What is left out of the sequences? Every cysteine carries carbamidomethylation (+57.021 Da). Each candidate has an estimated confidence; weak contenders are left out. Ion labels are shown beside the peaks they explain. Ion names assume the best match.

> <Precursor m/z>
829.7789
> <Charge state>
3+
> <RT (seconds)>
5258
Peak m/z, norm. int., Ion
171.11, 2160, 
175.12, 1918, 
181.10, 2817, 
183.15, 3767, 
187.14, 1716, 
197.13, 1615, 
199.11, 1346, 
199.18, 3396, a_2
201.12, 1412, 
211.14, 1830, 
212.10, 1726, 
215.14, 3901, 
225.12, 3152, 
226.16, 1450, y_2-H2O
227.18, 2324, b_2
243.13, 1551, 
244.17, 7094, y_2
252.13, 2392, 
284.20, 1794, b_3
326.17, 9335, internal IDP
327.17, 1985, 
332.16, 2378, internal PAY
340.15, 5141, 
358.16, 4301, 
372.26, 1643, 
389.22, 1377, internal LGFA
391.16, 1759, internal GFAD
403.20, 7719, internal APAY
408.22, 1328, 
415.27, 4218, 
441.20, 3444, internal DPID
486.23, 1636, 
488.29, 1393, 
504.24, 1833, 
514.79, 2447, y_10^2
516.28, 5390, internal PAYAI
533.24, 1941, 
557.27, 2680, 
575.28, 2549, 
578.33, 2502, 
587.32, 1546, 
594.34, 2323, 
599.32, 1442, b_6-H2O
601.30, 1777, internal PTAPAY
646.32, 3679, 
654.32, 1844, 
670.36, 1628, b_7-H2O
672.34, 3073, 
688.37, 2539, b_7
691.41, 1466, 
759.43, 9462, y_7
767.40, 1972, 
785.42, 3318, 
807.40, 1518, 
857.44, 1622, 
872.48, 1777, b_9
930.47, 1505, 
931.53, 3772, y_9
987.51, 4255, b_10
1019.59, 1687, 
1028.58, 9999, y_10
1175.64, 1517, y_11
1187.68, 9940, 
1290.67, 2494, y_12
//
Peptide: ILGFADAAIDPIDFPTAPAYAIPK
Assignment confidence: strong
Chemical formula: C119H179N25O33; Calculated monoisotopic mass: 2486.3097 Da; Error: +2.1 ppm; Intensity explained: 48%

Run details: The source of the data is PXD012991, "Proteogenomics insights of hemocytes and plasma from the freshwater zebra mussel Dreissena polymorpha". Sample: Dreissena polymorpha. Digestion protease: trypsin. The experiment used Q Exactive as its mass spectrometer.